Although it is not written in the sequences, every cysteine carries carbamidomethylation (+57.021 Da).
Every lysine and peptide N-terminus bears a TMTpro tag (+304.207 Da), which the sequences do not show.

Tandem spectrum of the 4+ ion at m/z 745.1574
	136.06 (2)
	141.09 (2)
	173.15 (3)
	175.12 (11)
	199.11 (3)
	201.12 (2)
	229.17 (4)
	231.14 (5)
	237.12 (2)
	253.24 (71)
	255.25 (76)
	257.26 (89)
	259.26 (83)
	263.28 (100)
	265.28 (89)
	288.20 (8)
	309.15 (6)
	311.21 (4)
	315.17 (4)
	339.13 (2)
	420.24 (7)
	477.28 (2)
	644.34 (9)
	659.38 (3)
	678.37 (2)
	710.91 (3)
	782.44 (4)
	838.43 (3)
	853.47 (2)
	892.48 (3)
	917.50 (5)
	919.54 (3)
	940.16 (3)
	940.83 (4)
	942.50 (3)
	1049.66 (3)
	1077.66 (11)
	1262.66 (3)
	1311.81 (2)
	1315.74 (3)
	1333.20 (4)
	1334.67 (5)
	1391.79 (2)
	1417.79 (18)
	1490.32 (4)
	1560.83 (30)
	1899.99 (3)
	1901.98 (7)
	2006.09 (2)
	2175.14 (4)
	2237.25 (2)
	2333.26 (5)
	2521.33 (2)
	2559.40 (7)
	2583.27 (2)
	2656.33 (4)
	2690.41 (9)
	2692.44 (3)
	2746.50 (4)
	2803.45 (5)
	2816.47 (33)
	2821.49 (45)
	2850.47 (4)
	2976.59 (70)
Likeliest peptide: DGPAKPQDPEEEKPGSDLR, strong
Modifications: only the fixed ones
Theoretical neutral mass: 2976.5974 Da
Matched intensity: 14%
Cleavages seen: 9 of 18
Precursor neutral mass: 2976.600 Da
Peaks accounted for: 175.12: y1 | 237.12: y4-NH3 2+ | 288.20: y2 | 420.24: b1 | 644.34: y6 | 838.43: y12 2+ | 853.47: y18 3+ | 942.50: b12-H2O 2+ | 1049.66: a5 | 1077.66: b5 | 1417.79: b8 | 1560.83: y11 | 1901.98: b12 | 2333.26: y15 | 2690.41: b17

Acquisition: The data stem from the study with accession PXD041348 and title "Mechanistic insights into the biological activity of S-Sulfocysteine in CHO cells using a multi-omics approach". The sample was taken from Cricetulus griseus. Sample details: run type: fraction series; strain: CHO-K1 GS; material: cells; extract: tryptic peptides, high pH reversed-phase fraction; fraction: fraction 2. The enzyme used for digestion was trypsin. MS instrument: timsTOF Pro.